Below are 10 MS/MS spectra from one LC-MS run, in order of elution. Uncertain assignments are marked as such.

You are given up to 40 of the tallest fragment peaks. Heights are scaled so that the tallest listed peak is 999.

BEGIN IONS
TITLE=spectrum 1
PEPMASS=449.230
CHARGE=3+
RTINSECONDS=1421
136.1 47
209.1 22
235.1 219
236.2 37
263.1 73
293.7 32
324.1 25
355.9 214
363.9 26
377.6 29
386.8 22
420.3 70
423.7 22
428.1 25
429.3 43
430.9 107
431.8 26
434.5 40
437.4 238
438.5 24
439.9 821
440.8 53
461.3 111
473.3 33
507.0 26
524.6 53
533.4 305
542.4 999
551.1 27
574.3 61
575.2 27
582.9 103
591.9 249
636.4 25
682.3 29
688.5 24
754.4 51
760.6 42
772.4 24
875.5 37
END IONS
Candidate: YVAHN(deam)GEINTVK (99%)
Molecular formula: C59H92N16O20; Order not fixed by the main ion series: A3-H4, G6-E7, N9-K12
Interpreted peaks:
mz,ion
235.1,a2
263.1,b2
293.7,b5^2
355.9,y10-18^3
386.8,b7^2
461.3,y4
533.4,y10-18^2
542.4,y10^2
574.3,y5
575.2,y5 iso1
582.9,y11-18^2
591.9,y11^2
754.4,b7-18
760.6,y7
772.4,b7
875.5,y8

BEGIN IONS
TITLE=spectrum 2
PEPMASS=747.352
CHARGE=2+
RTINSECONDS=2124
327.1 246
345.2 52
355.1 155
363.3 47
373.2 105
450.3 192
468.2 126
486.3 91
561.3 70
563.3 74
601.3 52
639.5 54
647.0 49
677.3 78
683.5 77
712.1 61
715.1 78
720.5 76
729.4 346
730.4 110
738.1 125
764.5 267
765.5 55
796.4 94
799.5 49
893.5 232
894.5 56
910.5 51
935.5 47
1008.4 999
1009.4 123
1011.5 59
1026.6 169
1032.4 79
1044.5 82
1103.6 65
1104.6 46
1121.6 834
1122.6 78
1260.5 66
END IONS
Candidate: ESGVIN(deam)ESNLSESK (99%)
Molecular formula: C60H100N16O28; Order not fixed by the main ion series: E1-S2, G3-V4, E12-K14
Interpreted peaks:
mz,ion
355.1,b4-18
363.3,y3
373.2,b4
450.3,y4
468.2,b5-18
486.3,b5
561.3,y10^2
563.3,y5
601.3,b6
639.5,y12^2
677.3,y6
738.1,precursor-18^2
764.5,y7
765.5,y7 iso1
799.5,b8-18
893.5,y8
894.5,y8 iso1
1008.4,y9
1009.4,y9 iso1
1026.6,b10-18
1044.5,b10
1121.6,y10
1122.6,y10 iso1

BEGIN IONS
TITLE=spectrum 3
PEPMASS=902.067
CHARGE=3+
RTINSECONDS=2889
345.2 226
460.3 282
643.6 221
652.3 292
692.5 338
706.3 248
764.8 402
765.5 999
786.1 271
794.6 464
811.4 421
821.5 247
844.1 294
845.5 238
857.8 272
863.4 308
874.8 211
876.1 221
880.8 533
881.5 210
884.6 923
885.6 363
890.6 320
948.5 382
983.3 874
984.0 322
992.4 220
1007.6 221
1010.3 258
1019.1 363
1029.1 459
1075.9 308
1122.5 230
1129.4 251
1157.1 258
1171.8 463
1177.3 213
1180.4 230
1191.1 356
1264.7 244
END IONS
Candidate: MGAWSADSKTHVAHM(ox)SSGDFYGSEK selected as M+2 (35%)
Interpreted peaks:
mz,ion
345.2,y3-18
765.5,y14^2
845.5,y7
857.8,b16^2 or y24^3
876.1,y16-18^2
992.4,y18^2
1007.6,a10
1129.4,y21^2

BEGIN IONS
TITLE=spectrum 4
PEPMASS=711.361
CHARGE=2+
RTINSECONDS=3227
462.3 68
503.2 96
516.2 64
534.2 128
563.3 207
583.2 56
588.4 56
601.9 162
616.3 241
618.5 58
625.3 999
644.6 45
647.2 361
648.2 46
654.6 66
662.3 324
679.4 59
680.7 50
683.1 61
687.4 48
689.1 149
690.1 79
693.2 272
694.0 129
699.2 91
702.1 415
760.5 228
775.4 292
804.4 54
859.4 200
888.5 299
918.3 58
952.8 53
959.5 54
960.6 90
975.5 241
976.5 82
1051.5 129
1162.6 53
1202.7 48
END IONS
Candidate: FAGGLGNDWTQVR selected as M+1 (70%); alternatively MSNLALEEAMRR selected as M+1 (5%)
The evidence is split between these peptides.
Interpreted peaks (first sequence):
mz,ion
503.2,y4 or b6
601.9,y11^2
689.1,y5
690.1,y5 iso1
702.1,precursor-18^2
804.4,y6
975.5,y8
976.5,y8 iso1
1202.7,y11

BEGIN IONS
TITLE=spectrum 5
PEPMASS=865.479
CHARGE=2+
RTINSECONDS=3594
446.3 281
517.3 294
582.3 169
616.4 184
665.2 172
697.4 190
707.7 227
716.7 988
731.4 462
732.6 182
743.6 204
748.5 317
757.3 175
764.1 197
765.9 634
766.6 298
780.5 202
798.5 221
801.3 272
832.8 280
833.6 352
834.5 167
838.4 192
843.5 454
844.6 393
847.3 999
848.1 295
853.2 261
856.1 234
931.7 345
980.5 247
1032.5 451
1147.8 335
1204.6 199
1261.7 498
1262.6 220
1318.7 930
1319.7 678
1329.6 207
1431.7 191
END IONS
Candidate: VVVIGGGDTSIDVATVAR selected as M+1 (99%)
Molecular formula: C74H129N21O26; Order not fixed by the main ion series: S10-I11, T15-R18
Interpreted peaks:
mz,ion
446.3,y4
517.3,y5
582.3,b7
616.4,y6
697.4,b8
716.7,y15^2
731.4,y7
765.9,y16^2
780.5,b9-18
798.5,b9
856.1,precursor-18^2
931.7,y9
1032.5,y10
1147.8,y11
1204.6,y12
1261.7,y13
1262.6,y13 iso1
1318.7,y14
1319.7,y14 iso1
1431.7,y15

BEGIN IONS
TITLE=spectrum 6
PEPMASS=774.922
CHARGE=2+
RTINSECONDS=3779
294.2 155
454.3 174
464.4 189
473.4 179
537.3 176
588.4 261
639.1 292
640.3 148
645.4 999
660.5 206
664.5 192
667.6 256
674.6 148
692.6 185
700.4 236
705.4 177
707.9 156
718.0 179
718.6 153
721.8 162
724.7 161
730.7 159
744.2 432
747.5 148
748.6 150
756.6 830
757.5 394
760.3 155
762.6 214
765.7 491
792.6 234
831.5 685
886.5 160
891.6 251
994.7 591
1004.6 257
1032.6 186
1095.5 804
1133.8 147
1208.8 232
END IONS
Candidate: SQAQELVQTVAVFK selected as M+1 (75%); alternatively SQAQ(deam)ELVQTVAVFK (15%); alternatively SQ(deam)AQELVQTVAVFK (5%)
The extra dalton could be deamidation or an isotope peak.
Interpreted peaks (first sequence):
mz,ion
294.2,y2
464.4,y4
664.5,y6
756.6,b7
757.5,b7 iso1
765.7,precursor-18^2
792.6,y7
891.6,y8
1004.6,y9
1133.8,y10

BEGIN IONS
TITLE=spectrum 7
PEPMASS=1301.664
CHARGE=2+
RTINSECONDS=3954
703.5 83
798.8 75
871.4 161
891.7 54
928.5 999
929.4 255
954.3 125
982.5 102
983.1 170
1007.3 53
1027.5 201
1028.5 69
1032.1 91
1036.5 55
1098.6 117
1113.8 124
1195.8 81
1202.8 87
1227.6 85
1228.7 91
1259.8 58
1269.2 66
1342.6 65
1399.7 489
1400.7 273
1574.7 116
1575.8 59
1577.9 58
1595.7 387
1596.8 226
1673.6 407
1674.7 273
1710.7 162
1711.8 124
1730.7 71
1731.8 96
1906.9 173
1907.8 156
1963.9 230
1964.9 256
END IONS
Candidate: VIYYVGPVDPVGDEAVGPAGPTTATR selected as M+1 (99%)
Molecular formula: C117H181N29O38; Order not fixed by the main ion series: V1-Y3, P7-V8, P10-V11, P18-A19, G20-R26
Interpreted peaks:
mz,ion
703.5,y7
798.8,y17^2
871.4,y9
928.5,y10
929.4,y10 iso1
954.3,y20^2
982.5,y21^2
1027.5,y11
1028.5,y11 iso1
1032.1,y22^2
1098.6,y12
1113.8,y23^2
1227.6,y13
1259.8,b12
1342.6,y14
1399.7,y15
1400.7,y15 iso1
1574.7,b15
1575.8,b15 iso1
1577.9,y17-18
1595.7,y17
1596.8,y17 iso1
1673.6,b16
1674.7,b16 iso1
1710.7,y18
1711.8,y18 iso1
1730.7,b17
1906.9,y20
1907.8,y20 iso1
1963.9,y21
1964.9,y21 iso1

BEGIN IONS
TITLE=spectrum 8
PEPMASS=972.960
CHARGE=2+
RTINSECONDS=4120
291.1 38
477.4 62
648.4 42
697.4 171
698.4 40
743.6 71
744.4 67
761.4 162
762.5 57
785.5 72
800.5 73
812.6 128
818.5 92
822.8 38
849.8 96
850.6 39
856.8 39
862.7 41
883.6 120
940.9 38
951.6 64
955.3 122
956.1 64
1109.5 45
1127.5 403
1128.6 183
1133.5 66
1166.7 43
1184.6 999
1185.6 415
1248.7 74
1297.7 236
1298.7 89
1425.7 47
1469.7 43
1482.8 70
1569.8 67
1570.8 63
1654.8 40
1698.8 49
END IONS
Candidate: FVESGQLGPFAN(deam)GYWGSK (98%)
Molecular formula: C91H125N21O27; Order not fixed by the main ion series: F1-V2, P9-F10, G13-Y14, G16-K18
Interpreted peaks:
mz,ion
477.4,y4
648.4,b6
697.4,y6
698.4,y6 iso1
743.6,b7-18
761.4,b7
762.5,b7 iso1
785.5,y15^2
800.5,b8-18
812.6,y7
818.5,b8
849.8,y16^2
883.6,y8
1109.5,y10-18
1127.5,y10
1128.6,y10 iso1
1166.7,y11-18
1184.6,y11
1185.6,y11 iso1
1248.7,b12
1297.7,y12
1298.7,y12 iso1
1425.7,y13
1482.8,y14
1569.8,y15
1570.8,y15 iso1
1654.8,b15
1698.8,y16

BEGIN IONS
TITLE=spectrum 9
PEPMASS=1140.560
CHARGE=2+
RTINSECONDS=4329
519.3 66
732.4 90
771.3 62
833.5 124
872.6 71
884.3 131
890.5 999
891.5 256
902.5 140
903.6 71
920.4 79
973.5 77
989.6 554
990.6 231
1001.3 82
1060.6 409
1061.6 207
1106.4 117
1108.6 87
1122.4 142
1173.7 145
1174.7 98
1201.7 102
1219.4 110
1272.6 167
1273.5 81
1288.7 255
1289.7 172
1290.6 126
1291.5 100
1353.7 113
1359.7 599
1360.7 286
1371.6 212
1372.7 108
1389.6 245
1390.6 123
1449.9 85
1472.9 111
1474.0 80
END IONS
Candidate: SGETEDSTIADLAVGTNVMQIK selected as M+1 (90%)
Molecular formula: C94H159N25O38S; Order not fixed by the main ion series: S1-T8, N17-V18, M19-K22
Interpreted peaks:
mz,ion
519.3,y4
732.4,y6
833.5,y7
872.6,y8-18
890.5,y8
891.5,y8 iso1
902.5,b9-18
903.6,b9-18 iso1
920.4,b9
973.5,b10-18
989.6,y9
990.6,y9 iso1
1060.6,y10
1061.6,y10 iso1
1106.4,b11
1173.7,y11
1174.7,y11 iso1
1219.4,b12
1272.6,b13-18
1273.5,b13-18 iso1
1288.7,y12
1289.7,y12 iso1
1290.6,b13
1291.5,b13 iso1
1359.7,y13
1360.7,y13 iso1
1371.6,b14-18
1372.7,b14-18 iso1
1389.6,b14
1390.6,b14 iso1
1472.9,y14
1474.0,y14 iso1

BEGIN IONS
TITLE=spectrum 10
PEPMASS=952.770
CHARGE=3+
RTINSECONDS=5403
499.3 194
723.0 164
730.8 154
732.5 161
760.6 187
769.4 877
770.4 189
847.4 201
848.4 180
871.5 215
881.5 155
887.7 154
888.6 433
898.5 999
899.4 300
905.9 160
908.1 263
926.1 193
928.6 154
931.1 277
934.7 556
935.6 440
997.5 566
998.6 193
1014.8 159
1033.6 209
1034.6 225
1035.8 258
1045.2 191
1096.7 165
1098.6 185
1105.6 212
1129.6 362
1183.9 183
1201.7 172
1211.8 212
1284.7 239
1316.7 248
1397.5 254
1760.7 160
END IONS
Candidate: EGVITVEDGSGLEN(deam)ELDVVEGM(ox)QFDR selected as M+2 (85%)
Molecular formula: C119H188N30O49S; Order not fixed by the main ion series: E1-S10, L12-L16, G21-R26
Interpreted peaks:
mz,ion
499.3,y8^2
769.4,y6
770.4,y6 iso1
881.5,y7-17
898.5,y7
899.4,y7 iso1
905.9,y15^2
934.7,y16^2
997.5,y8
998.6,y8 iso1
1034.6,b20-18^2
1096.7,y9
1129.6,a12
1211.8,y10

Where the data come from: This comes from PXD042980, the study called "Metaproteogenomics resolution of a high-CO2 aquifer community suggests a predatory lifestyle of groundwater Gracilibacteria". Sample details: organism: groundwater microbial community; material: filtered groundwater biomass; setting: high-CO2 cold-water geyser groundwater; extract: SDS protein extract, in-gel tryptic digest. Digestion was done with trypsin. Mass spectrometer LTQ Orbitrap Elite, fragmentation CID. Fragment masses are of low resolution, good to about 0.5 m/z.